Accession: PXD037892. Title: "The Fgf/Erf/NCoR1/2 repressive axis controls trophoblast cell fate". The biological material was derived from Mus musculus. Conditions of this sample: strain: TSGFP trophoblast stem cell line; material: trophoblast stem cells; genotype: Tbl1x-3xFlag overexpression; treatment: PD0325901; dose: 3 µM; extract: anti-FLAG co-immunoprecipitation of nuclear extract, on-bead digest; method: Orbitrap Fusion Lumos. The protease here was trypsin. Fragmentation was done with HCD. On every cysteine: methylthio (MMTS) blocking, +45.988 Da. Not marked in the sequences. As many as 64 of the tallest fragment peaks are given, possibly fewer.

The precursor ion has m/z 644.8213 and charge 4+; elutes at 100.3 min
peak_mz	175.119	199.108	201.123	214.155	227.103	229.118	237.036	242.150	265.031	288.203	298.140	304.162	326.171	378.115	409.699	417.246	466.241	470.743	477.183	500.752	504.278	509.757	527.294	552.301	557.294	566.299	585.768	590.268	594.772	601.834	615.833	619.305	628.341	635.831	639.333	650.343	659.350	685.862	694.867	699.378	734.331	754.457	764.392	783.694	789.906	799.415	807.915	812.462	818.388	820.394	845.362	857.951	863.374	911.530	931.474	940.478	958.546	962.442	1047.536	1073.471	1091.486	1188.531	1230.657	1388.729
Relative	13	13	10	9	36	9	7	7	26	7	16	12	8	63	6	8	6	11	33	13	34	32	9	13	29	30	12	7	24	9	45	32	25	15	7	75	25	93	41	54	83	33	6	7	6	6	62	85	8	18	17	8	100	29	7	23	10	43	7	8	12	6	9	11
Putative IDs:
- NPDRPTHLSLVSAPEVEDDSLER, probability 99%
Formula: C108H174N32O41 | Calculated mass: 2575.2514 Da | Explained intensity: 65% | Bond coverage: 16 of 22 | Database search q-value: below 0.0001
Peak labels:
175.119  y(1)
199.108  internal-PT
201.123  internal-LS
227.103  internal-PE
229.118  internal-EV
298.140  internal-APE
304.162  y(2)
326.171  internal-PEV
409.699  b(7)^2
417.246  y(3)
466.241  b(8)^2
500.752  b(9)-H2O^2
504.278  y(4)
509.757  b(9)^2
557.294  b(10)-H2O^2
566.299  b(10)^2
585.768  y(10)-H2O^2
594.772  y(10)^2
615.833  b(11)^2
619.305  y(5)
650.343  b(12)-H2O^2
659.350  b(12)^2
685.862  b(13)-H2O^2
694.867  b(13)^2
734.331  y(6)
807.915  b(15)^2
818.388  b(7)
845.362  y(7)-H2O
863.374  y(7)
931.474  b(8)
962.442  y(8)
1073.471  y(9)-H2O
1091.486  y(9)
1188.531  y(10)
1230.657  b(11)
1388.729  b(13)